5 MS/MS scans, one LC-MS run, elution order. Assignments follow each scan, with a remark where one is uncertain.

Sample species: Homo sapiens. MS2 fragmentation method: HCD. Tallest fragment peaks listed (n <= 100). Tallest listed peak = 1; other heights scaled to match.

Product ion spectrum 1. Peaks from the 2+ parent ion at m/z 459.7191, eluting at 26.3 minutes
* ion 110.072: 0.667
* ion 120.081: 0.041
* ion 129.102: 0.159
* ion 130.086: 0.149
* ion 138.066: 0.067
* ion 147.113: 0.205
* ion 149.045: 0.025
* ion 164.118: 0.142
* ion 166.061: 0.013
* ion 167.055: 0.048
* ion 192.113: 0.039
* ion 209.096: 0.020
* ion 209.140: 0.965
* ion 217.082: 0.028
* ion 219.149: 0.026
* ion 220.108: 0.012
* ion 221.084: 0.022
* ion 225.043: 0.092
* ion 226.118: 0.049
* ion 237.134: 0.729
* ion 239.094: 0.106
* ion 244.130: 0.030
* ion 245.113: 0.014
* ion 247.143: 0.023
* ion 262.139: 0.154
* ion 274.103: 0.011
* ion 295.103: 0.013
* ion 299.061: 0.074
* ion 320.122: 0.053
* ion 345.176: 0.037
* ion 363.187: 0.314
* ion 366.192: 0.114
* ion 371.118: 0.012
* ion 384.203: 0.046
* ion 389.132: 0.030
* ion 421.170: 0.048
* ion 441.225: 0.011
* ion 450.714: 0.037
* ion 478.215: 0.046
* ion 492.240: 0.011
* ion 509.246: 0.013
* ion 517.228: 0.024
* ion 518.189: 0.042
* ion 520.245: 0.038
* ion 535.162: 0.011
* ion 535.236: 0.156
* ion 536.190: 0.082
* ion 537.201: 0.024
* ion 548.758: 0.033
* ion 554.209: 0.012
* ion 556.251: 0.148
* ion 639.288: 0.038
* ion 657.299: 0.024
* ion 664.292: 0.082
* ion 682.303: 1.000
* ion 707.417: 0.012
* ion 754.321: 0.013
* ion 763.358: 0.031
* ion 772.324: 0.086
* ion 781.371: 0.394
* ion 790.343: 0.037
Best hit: HVFGDTDK 99%
Mods: none
Calculated monoisotopic mass: 917.4243 Da
Protein's organism: Homo sapiens
Ion assignments: imm H = 110.072; imm F = 120.081; y_1-H2O = 129.102; y_1-NH3 = 130.086; y_1 = 147.113; a_2 = 209.140; internal DT = 217.082; internal VF-CO = 219.149; b_2 = 237.134; y_2-H2O = 244.130; y_2-NH3 = 245.113; internal VF = 247.143; y_2 = 262.139; internal GDT = 274.103; internal FGD = 320.122; y_3-H2O = 345.176; y_3 = 363.187; b_3-H2O = 366.192; b_3 = 384.203; internal GDTD = 389.132; internal FGDT = 421.170; b_4 = 441.225; p-H2O(2+) = 450.714; y_4 = 478.215; y_5-H2O = 517.228; y_5 = 535.236; b_5 = 556.251; b_6-H2O = 639.288; b_6 = 657.299; y_6-H2O = 664.292; y_6 = 682.303; b_7-H2O = 754.321; y_7-H2O = 763.358; b_7 = 772.324; y_7 = 781.371

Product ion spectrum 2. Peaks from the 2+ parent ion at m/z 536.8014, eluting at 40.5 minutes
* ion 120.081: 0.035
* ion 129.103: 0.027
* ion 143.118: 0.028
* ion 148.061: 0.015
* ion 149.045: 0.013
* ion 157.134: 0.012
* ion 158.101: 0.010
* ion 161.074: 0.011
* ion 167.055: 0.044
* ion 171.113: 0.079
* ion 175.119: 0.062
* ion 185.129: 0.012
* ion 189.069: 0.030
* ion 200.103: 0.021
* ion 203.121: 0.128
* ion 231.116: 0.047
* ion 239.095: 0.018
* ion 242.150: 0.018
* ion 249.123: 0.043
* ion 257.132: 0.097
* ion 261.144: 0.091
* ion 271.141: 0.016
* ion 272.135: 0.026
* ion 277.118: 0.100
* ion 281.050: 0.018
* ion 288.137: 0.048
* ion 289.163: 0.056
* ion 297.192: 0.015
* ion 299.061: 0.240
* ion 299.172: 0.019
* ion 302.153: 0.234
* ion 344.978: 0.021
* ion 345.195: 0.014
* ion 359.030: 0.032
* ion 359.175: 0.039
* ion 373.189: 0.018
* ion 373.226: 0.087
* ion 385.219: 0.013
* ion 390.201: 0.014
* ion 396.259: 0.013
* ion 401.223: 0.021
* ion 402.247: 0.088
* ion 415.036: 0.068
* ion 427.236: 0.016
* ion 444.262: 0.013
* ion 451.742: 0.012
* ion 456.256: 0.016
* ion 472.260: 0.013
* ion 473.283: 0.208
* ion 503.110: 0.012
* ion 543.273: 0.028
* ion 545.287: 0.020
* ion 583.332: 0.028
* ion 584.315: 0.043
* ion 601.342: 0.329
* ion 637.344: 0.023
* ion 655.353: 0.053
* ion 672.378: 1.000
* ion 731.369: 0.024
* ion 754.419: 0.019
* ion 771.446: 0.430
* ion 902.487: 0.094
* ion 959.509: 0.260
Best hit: LGMVAQALNR 99%
Mods: none
Calculated monoisotopic mass: 1071.5859 Da
Protein's organism: Homo sapiens
Ion assignments: a_2 = 143.118; internal AL-CO = 157.134; internal GM-CO = 161.074; b_2 = 171.113; y_1 = 175.119; internal AL = 185.129; internal GM = 189.069; internal AQ = 200.103; internal MV-CO = 203.121; internal MV = 231.116; internal AQA = 271.141; y_2-NH3 = 272.135; internal GMV = 288.137; y_2 = 289.163; internal VAQ = 299.172; b_3 = 302.153; internal GMVA = 359.175; a_4 = 373.226; y_3-NH3 = 385.219; b_4 = 401.223; y_3 = 402.247; a_5 = 444.262; y_4-NH3 = 456.256; b_5 = 472.260; y_4 = 473.283; y_5-NH3 = 584.315; y_5 = 601.342; y_6-NH3 = 655.353; y_6 = 672.378; y_7-NH3 = 754.419; y_7 = 771.446; y_8 = 902.487; y_9 = 959.509

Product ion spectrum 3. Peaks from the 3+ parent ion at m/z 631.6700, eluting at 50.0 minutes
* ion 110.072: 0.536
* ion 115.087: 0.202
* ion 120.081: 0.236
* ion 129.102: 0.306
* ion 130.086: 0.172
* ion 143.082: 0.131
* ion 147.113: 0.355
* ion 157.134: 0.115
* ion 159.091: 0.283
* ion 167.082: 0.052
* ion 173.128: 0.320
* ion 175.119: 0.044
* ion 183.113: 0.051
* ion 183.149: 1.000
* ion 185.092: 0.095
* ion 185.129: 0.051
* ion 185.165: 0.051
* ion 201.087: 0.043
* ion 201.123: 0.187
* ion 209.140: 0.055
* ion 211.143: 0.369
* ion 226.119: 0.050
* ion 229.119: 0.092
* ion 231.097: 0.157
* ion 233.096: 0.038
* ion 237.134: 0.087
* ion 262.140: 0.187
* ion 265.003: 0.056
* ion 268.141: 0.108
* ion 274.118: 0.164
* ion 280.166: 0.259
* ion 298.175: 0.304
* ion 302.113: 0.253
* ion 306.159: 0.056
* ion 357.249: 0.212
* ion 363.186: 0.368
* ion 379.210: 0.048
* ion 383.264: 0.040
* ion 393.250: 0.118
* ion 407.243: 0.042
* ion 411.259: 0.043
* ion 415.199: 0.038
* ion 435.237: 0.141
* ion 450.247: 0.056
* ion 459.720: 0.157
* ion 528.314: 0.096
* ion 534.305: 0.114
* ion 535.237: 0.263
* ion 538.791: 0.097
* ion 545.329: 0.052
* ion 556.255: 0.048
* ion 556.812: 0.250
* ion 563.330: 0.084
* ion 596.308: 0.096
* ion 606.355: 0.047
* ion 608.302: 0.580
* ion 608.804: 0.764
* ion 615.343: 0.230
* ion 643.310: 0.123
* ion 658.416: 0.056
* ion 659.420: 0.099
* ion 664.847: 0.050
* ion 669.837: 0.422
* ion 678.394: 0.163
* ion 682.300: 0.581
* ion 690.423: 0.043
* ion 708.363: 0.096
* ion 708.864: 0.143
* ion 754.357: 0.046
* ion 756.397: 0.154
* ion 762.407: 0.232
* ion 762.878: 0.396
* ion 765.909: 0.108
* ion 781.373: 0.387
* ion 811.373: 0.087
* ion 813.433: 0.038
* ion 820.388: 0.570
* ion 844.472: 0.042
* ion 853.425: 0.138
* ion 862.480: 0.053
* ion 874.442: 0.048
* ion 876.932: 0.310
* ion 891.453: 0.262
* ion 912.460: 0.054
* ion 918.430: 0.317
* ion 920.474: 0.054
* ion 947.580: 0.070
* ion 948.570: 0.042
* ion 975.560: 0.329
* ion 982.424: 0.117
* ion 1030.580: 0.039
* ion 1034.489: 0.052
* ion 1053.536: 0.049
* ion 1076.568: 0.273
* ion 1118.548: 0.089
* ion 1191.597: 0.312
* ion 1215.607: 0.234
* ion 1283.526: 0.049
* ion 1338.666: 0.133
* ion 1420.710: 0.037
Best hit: [Gln->pyro-Glu]-QRPLSLPSLHVFGDTDK 90%
Mods: cyclisation to pyroglutamate on the N-terminus
Calculated monoisotopic mass: 1891.9792 Da
Protein's organism: Homo sapiens
Ion assignments: imm H = 110.072; imm F = 120.081; y_1-H2O = 129.102; y_1-NH3 = 130.086; y_1 = 147.113; y_4-NH3(2+) = 231.097; y_2 = 262.140; b_2 = 268.141; internal PLS-H2O = 280.166; internal PLS = 298.175; y_3 = 363.186; internal PLSL = 411.259; internal PSLH = 435.237; y_8(2+) = 459.720; internal PSLHV = 534.305; y_5 = 535.237; b_10(2+) = 556.812; b_11(2+) = 606.355; y_11(2+) = 608.302; y_11(2+) 13C = 608.804; y_12(2+) = 664.847; b_6 = 678.394; y_6 = 682.300; y_13(2+) = 708.363; y_13(2+) 13C = 708.864; y_14-NH3(2+) = 756.397; b_14(2+) = 765.909; y_7 = 781.373; y_15(2+) = 813.433; b_8-H2O = 844.472; b_8 = 862.480; y_8 = 918.430; b_9 = 975.560; y_10 = 1118.548; y_11 = 1215.607

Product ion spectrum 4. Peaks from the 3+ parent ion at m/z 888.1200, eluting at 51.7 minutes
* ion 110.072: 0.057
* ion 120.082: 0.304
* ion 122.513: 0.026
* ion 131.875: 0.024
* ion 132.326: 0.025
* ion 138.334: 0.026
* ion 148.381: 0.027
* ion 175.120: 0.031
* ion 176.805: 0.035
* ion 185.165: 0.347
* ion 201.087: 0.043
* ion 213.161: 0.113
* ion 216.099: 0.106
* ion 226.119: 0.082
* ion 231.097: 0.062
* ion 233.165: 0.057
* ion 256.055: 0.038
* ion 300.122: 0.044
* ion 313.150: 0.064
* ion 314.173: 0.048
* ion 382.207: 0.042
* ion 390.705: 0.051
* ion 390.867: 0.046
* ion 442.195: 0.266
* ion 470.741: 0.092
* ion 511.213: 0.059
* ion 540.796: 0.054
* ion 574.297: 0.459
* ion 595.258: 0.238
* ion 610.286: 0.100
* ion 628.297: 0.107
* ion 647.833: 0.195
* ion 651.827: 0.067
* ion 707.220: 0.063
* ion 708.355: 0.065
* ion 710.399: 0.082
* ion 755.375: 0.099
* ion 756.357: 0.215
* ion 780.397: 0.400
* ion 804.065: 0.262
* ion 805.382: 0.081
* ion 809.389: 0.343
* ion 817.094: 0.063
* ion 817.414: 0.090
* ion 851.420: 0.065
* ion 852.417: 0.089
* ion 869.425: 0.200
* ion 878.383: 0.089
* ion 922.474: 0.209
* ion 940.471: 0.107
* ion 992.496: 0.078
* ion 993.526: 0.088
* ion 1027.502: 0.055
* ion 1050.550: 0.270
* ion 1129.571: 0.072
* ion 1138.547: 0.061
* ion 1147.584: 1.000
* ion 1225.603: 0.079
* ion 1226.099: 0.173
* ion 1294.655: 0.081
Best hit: VIPSQESVQ[Deamidated]LASQFPGAITLTHSGGH 45% or VIPSQ[Deamidated]ESVQLASQFPGAITLTHSGGH 40%
The fragments leave the site open.
Protein's organism: Homo sapiens
Ion assignments (top candidate): imm H = 110.072; imm F = 120.082; a_2 = 185.165; b_2 = 213.161; internal SQ = 216.099; internal PGA = 226.119; internal PSQ = 313.150; internal Q[Deamidated]LA = 314.173; internal PSQE = 442.195; y_12(2+) = 574.297; y_6 = 595.258; internal PSQESV = 628.297; y_13(2+) = 647.833; y_15(2+) = 755.375; y_8 = 809.389; y_9 = 922.474; y_10 = 993.526; y_12-H2O = 1129.571; y_12 = 1147.584; y_24(2+) = 1225.603; y_24(2+) 13C = 1226.099; y_13 = 1294.655

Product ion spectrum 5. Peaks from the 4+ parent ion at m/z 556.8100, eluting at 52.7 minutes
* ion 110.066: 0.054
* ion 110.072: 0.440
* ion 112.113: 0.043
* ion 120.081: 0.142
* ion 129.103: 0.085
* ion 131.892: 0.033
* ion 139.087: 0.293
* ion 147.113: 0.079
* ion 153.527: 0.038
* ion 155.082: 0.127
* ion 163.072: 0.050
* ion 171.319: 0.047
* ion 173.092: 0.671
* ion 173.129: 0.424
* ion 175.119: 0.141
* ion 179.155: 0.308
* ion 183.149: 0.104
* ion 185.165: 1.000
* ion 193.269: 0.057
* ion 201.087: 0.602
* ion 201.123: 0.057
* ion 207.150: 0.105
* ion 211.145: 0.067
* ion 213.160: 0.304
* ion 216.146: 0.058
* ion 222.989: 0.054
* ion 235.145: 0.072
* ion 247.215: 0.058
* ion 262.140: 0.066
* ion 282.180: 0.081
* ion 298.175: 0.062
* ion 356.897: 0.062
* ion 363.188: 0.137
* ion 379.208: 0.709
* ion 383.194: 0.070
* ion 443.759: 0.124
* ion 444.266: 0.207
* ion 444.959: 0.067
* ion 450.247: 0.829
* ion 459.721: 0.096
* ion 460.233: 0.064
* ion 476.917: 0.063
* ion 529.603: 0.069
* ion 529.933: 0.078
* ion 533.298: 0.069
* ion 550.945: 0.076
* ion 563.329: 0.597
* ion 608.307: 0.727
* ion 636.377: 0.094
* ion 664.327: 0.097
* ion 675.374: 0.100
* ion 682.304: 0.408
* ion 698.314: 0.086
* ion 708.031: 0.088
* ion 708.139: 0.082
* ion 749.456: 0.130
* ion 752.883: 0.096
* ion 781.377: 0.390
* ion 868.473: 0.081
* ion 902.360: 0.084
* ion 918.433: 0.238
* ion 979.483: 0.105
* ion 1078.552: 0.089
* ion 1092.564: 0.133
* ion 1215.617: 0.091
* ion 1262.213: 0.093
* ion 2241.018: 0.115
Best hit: SILQRPLSLPSLHVFGDTDK with an M+1 precursor 90%
Mods: none
Calculated monoisotopic mass: 2222.2059 Da
Protein's organism: Homo sapiens
Ion assignments: imm H = 110.072; imm F = 120.081; y_1-H2O = 129.103; y_1 = 147.113; y_3-H2O(2+) = 173.092; a_2 = 173.129; b_2 = 201.123; y_2 = 262.140; internal PLS = 298.175; y_3 = 363.188; y_8(2+) = 459.721; y_11(2+) = 608.307; y_6 = 682.304; y_7 = 781.377; y_8 = 918.433; y_11 = 1215.617